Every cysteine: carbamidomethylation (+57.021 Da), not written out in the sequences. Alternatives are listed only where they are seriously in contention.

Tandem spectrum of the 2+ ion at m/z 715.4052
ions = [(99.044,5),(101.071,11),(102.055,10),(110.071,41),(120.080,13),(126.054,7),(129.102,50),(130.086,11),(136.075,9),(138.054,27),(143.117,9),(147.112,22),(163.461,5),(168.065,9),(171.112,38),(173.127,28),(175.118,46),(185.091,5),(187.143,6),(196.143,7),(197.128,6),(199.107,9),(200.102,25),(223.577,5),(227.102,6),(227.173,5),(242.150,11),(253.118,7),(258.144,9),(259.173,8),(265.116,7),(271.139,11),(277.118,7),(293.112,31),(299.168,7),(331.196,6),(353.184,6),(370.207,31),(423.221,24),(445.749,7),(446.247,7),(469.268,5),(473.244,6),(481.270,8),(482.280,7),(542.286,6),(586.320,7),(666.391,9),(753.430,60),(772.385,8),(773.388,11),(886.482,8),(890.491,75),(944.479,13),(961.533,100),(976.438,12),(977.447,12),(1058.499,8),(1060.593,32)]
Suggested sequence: VAAQVAHSALGLHR - firm, 99%
Molecular formula: C62H104N22O17 | Theoretical neutral mass: 1428.7950 Da | Mass error: +0.6 ppm | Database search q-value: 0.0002 | Protein: peptidyl-tRNA hydrolase (MEDL_49357, A0A8S3U458) | Neutral mass: 1428.796 Da
Ion assignments: 101.071 Imm-Q; 110.071 Imm-H; 143.117 a2; 171.112 b2; 175.118 y1; 200.102 internal AQ; 242.150 b3; 271.139 internal AAQ; 299.168 internal AQV; 353.184 b4-NH3; 370.207 b4; 445.749 y8^2+; 446.247 y8^2+ 13C; 469.268 b5; 481.270 y9^2+; 482.280 y4; 586.320 y11-NH3^2+; 666.391 y6; 753.430 y7; 890.491 y8; 961.533 y9; 1060.593 y10

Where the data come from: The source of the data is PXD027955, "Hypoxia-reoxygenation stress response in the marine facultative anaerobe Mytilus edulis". In terms of species, the sample is from Mytilus edulis. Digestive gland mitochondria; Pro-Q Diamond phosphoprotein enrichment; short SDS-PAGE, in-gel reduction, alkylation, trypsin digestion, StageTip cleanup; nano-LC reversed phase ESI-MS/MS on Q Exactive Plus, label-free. Conditions of this sample: material: digestive gland mitochondria; extract: phosphoprotein enrichment; treatment: hypoxia-reoxygenation (10 min anoxia, 15 min reoxygenation). Digest: trypsin.